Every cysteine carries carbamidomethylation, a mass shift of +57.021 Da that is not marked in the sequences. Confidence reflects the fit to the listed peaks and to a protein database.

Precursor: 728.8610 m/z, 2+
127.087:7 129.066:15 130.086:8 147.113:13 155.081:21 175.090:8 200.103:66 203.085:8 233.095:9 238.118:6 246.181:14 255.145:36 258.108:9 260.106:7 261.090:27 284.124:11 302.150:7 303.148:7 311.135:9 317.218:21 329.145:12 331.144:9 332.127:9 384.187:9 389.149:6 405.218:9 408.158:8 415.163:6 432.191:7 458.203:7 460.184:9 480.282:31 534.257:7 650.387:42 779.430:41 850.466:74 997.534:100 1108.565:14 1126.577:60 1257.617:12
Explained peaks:
y1 +K: 147.113
y2 +V: 246.181
y3 +A: 317.218
y4 +Y: 480.282
y6 +GL: 650.387
y7 +E: 779.430
y8 +A: 850.466
y9 +F: 997.534
y10 +E: 1126.577
y11 +M: 1257.617
b2 +AG: 129.066
b3 +A: 200.103
b4 +M: 331.144
b5 +E: 460.184
y1-NH3: 130.086
y10-H2O: 1108.565
a4: 303.148
a5: 432.191
int. AM-CO: 175.090
int. AM: 203.085
int. ME-CO: 233.095
int. AEG: 258.108
int. GAM: 260.106
int. ME: 261.090
int. AME: 332.127
int. GAME: 389.149
int. MEF: 408.158
Proposed sequence: AGAMEFAEGLYAVK (confident)
Formula: C66H101N15O20S
Backbone bonds with an ion: 11 of 13
Species: Homo sapiens
Measured neutral mass: 1455.707 Da

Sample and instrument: Sample: Homo sapiens. Ion dissociation was performed by HCD.